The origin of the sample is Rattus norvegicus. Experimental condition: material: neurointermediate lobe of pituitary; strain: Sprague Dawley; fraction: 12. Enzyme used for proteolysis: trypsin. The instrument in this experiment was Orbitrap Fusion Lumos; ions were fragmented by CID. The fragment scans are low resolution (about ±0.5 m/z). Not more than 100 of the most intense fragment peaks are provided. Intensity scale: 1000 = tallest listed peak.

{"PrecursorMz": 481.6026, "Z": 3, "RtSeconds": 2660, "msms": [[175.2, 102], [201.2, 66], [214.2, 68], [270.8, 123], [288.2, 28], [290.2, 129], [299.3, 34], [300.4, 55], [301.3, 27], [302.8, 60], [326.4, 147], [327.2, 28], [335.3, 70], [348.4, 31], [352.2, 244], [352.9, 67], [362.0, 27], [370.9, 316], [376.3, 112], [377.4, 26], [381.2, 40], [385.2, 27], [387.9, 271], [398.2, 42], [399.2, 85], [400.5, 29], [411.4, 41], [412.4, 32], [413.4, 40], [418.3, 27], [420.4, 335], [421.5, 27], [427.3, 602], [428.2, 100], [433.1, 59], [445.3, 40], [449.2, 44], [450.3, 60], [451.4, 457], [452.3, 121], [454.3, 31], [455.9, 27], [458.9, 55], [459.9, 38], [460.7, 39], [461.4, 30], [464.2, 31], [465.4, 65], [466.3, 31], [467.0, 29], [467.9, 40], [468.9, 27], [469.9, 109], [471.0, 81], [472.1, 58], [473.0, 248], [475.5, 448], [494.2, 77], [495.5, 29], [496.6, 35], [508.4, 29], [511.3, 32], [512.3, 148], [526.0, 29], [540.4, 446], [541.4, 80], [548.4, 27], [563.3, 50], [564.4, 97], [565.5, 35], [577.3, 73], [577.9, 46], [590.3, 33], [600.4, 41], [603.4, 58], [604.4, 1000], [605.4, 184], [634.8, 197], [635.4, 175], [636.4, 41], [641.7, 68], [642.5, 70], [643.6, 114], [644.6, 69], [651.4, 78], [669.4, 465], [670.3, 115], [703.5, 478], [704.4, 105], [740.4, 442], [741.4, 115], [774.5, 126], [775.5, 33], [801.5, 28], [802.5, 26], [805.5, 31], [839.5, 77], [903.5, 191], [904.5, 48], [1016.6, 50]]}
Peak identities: b(3) (604.4); y(3) (427.3); b(4) (703.5); y(5) (669.4); y(4) (540.4); y(6) (740.4); y(7)(2+) (420.4); y(6)(2+) (370.9); b(5)(2+) (387.9); b(4)(2+) (352.2); b(9)(2+) (634.8); b(6) (903.5); b(3) isotope (605.4); y(5)-H2O(2+) (326.4); y(2) (290.2); b(5) (774.5); y(4)(2+) (270.8); y(5) isotope (670.3); y(6) isotope (741.4); b(1) (376.3); b(4) isotope (704.4); y(1) (175.2); y(3) isotope (428.2); y(4) isotope (541.4); y(7) (839.5); b(8)(2+) (577.3); b(7) (1016.6); b(6) isotope (904.5); b(5) isotope (775.5); b(1) isotope (377.4)
ID: [TMTpro]-AVEVAELHDR
Estimated confidence: 99%
Elemental formula: C56[13C]7H104N16[15N]2O20 | Mass error: +0.7 ppm | Backbone bonds with an ion: 8 of 9 | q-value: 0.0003